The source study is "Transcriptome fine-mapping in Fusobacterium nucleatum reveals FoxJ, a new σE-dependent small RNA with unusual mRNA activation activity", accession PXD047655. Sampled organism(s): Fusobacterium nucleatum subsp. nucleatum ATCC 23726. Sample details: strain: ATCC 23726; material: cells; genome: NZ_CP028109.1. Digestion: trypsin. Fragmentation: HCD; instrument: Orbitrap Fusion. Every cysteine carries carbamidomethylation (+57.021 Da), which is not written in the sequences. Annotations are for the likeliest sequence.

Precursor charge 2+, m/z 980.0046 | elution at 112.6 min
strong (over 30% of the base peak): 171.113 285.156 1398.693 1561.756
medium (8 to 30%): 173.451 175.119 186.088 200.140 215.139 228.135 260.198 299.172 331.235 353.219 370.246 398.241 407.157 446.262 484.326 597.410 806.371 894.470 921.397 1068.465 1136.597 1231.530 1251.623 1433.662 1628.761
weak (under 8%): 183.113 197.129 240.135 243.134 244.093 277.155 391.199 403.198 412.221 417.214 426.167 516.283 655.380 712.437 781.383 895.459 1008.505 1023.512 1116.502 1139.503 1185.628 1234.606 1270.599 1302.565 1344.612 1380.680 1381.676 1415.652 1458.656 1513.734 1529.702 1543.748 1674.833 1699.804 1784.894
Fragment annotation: 171.113 -> b2+; 186.088 -> int(AN); 200.140 -> int(NI-CO); 215.139 -> int(LE-CO); 228.135 -> int(NI); 243.134 -> int(LE); 260.198 -> y2+; 277.155 -> int(IY); 285.156 -> b3+; 299.172 -> int(ANI); 331.235 -> y3+; 370.246 -> a4+; 391.199 -> int(NIY); 398.241 -> b4+; 426.167 -> int(YFD); 446.262 -> y4+; 781.383 -> y12++; 806.371 -> b7-NH3+; 894.470 -> y7+; 1023.512 -> y8+; 1136.597 -> y9+; 1234.606 -> y10-NH3+; 1251.623 -> y10+; 1380.680 -> y11-H2O+; 1381.676 -> y11-NH3+; 1398.693 -> y11+; 1513.734 -> b12+; 1543.748 -> y12-H2O+; 1561.756 -> y12+; 1628.761 -> b13+; 1674.833 -> y13+; 1699.804 -> b14+
Sequence: VANIYFDLERYEDALK
Match confidence: 90%
Modifications: none | Molecular formula: C90H135N21O28 | Error: +8.2 ppm | Matched intensity: 67% | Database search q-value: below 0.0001 | Source protein: Tetratricopeptide repeat protein (HMPREF0397_0477, D5RB92) | Protein's organism: Fusobacterium nucleatum | Measured neutral mass: 1957.995 Da | Order not shown by the fragments: V1-A2, R10-E12, L15-K16